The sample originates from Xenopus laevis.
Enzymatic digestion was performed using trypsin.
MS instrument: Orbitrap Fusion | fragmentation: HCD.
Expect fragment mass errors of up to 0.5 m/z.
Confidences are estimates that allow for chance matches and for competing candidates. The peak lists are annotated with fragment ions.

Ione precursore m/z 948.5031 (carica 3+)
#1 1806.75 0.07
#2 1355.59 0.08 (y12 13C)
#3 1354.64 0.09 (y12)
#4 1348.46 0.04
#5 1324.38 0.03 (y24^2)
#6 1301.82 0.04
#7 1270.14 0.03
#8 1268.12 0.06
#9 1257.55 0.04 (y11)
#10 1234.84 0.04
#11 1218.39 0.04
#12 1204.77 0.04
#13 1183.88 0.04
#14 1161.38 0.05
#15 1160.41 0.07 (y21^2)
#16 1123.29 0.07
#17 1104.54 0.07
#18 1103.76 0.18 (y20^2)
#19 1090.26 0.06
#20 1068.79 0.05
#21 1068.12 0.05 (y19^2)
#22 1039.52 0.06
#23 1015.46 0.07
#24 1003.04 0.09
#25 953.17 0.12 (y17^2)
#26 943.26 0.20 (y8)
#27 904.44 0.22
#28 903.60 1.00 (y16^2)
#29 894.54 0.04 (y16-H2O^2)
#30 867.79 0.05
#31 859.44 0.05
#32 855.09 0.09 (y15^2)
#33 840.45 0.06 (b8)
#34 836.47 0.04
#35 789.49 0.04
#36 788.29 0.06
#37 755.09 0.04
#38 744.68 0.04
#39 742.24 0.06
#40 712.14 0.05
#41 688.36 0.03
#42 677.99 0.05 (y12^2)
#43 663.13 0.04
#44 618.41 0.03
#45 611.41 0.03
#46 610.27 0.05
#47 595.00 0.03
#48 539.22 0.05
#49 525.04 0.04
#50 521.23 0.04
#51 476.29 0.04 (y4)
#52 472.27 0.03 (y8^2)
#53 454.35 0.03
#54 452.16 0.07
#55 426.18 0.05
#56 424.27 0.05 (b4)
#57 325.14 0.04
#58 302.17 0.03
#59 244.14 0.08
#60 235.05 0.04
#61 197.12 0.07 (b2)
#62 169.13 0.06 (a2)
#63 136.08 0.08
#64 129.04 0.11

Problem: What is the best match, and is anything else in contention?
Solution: {"VPINTLAMVVPPQEPDKAPEQLATER": "near certain, 99%"}

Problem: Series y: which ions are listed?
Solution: y4, y8, y11, y12, y15, y16, y17, y19, y20, y21 and y24.

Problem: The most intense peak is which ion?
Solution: m/z 903.60 is due to y16^2, that is, the last 16 residues (PPQEPDKAPEQLATER), charge 2+.

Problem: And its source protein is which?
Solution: Ankyrin repeat and KH domain-containing protein 1 isoform X1 (LOC108710905, A0A1L8GXE6), residues 700 to 725.

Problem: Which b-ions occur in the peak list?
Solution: b2, b4 and b8.